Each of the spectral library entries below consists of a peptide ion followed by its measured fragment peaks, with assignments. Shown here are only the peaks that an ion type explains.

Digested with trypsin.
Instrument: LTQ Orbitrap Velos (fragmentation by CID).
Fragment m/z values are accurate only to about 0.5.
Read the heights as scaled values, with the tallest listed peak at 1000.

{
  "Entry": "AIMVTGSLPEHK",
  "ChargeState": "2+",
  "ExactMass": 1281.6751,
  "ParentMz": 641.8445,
  "peak_list": [[1137.7, 65, "b(11) isotope"], [1136.6, 97, "b(11)"], [1099.7, 93, "y(10) isotope"], [1098.7, 181, "y(10)"], [999.6, 26, "b(10)"], [981.7, 24, "b(10)-H2O"], [968.6, 114, "y(9) isotope"], [967.6, 274, "y(9)"], [869.6, 358, "y(8) isotope"], [868.6, 1000, "y(8)"], [774.5, 35, "b(8) isotope"], [773.5, 131, "b(8)"], [768.5, 197, "y(7) isotope"], [767.5, 635, "y(7)"], [756.5, 54, "b(8)-H2O isotope"], [755.4, 119, "b(8)-H2O"], [749.5, 42, "y(7)-H2O"], [711.6, 39, "y(6) isotope"], [710.5, 160, "y(6)"], [660.4, 58, "b(7)"], [632.7, 289, "precursor-H2O 2+"], [623.5, 193, "y(5)"], [605.5, 24, "y(5)-H2O"], [573.3, 62, "b(6)"], [555.3, 32, "b(6)-H2O"], [550.0, 720, "y(10) 2+"], [541.0, 122, "y(10)-H2O 2+"], [517.3, 33, "b(5) isotope"], [516.3, 142, "b(5)"], [511.3, 146, "y(4) isotope"], [510.3, 638, "y(4)"], [498.2, 92, "b(5)-H2O"], [492.4, 37, "y(4)-H2O"], [488.4, 38, "a(5)"], [484.4, 167, "y(9) 2+"], [434.8, 55, "y(8) 2+"], [415.3, 109, "b(4)"], [387.3, 56, "a(4)"], [316.2, 178, "b(3)"], [284.2, 61, "y(2)"]]
}
Confidence in the match: 0.99